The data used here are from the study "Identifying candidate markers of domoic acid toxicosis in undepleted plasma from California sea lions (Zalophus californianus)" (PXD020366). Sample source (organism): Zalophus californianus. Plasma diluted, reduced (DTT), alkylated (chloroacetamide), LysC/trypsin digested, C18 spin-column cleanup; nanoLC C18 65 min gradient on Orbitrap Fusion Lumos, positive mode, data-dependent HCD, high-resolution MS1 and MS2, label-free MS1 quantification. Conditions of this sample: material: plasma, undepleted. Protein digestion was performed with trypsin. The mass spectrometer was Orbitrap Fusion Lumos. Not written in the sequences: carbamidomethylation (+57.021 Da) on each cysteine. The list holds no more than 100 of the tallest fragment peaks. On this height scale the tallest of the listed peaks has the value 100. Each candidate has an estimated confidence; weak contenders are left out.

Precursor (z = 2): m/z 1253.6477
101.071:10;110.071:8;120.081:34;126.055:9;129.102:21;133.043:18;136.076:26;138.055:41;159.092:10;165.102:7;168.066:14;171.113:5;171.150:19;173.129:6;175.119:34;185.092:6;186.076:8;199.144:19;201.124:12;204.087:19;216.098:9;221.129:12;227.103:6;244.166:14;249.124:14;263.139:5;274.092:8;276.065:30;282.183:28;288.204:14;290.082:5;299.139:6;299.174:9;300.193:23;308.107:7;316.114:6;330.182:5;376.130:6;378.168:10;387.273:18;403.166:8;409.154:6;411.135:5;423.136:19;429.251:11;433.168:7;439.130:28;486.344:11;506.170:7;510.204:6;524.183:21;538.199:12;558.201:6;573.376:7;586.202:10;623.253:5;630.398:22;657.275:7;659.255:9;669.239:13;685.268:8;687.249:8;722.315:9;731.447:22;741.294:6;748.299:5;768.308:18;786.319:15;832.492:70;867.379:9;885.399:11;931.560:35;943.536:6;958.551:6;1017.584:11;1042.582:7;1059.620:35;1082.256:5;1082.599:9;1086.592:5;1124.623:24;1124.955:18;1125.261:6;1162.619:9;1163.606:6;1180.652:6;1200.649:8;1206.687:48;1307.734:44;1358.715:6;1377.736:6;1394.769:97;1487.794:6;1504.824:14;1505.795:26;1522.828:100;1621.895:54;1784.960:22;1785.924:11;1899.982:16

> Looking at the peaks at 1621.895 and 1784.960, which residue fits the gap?
The spacing of 163.065 matches tyrosine (Y), whose residue mass is 163.063.

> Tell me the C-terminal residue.
Arginine [R].

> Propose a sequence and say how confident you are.
VVTFCDYVQSTFQVTTGSVVLR
Confidence: probable, 90%

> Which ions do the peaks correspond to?
| m/z | ion |
|---|---|
| 101.071 | imm(Q) |
| 120.081 | imm(F) |
| 133.043 | imm(C(cam)) |
| 136.076 | imm(Y) |
| 171.150 | a2 |
| 173.129 | internal-VT-CO |
| 175.119 | y1 |
| 199.144 | b2 |
| 201.124 | internal-VT |
| 216.098 | internal-QS |
| 221.129 | internal-TF-CO |
| 249.124 | internal-TF |
| 263.139 | internal-YV |
| 276.065 | internal-CD |
| 282.183 | b3-H2O |
| 288.204 | y2 |
| 300.193 | b3 |
| 308.107 | internal-FC |
| 378.168 | internal-DYV |
| 387.273 | y3 |
| 409.154 | internal-TFC |
| 423.136 | internal-FCD |
| 429.251 | b4-H2O |
| 439.130 | internal-CDY |
| 486.344 | y4 |
| 524.183 | internal-TFCD |
| 538.199 | internal-CDYV |
| 573.376 | y5 |
| 586.202 | internal-FCDY |
| 630.398 | y6 |
| 722.315 | b6 |
| 731.447 | y7 |
| 832.492 | y8 |
| 867.379 | b7-H2O |
| 931.560 | y9 |
| 1059.620 | y10 |
| 1206.687 | y11 |
| 1307.734 | y12 |
| 1377.736 | y13-NH3 |
| 1394.769 | y13 |
| 1504.824 | y14-H2O |
| 1505.795 | y14-NH3 |
| 1522.828 | y14 |
| 1621.895 | y15 |
| 1784.960 | y16 |
| 1899.982 | y17 |

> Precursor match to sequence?
The calculated m/z equals 1253.6360; accordingly, the error equals +9.4 ppm.